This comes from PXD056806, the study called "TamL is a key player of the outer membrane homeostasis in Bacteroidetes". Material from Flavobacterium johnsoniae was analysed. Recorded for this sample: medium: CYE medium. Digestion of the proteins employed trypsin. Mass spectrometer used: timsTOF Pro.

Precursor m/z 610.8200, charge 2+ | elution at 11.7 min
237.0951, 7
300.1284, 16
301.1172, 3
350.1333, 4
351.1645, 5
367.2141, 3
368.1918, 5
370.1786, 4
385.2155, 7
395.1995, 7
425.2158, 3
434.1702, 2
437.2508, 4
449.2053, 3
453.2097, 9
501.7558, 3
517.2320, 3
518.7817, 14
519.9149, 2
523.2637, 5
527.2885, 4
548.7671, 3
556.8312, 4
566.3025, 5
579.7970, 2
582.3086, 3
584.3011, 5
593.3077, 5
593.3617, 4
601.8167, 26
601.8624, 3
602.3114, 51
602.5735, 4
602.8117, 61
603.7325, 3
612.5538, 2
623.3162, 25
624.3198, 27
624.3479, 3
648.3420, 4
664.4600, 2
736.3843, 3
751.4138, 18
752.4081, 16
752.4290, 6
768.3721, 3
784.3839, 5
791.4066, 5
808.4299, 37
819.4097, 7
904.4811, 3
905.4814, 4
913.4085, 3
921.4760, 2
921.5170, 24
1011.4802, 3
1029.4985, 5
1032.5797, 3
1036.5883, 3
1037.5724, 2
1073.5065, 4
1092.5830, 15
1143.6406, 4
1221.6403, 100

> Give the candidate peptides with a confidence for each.
#1 QGNIGKGEYVR (prob. 99%)

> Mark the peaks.
mz,ion
300.13,b3
350.13,internal GEY
395.20,b4-H2O
437.25,y3
449.21,internal GEYV
453.21,b5-NH3
566.30,y4
601.82,precursor-H2O(2+)
602.31,precursor-NH3(2+)
602.81,precursor-NH3(2+) isotope
623.32,y5
751.41,y6
784.38,b8
791.41,y7-NH3
808.43,y7
904.48,y8-NH3
921.52,y8
1029.50,b10-NH3
1092.58,y10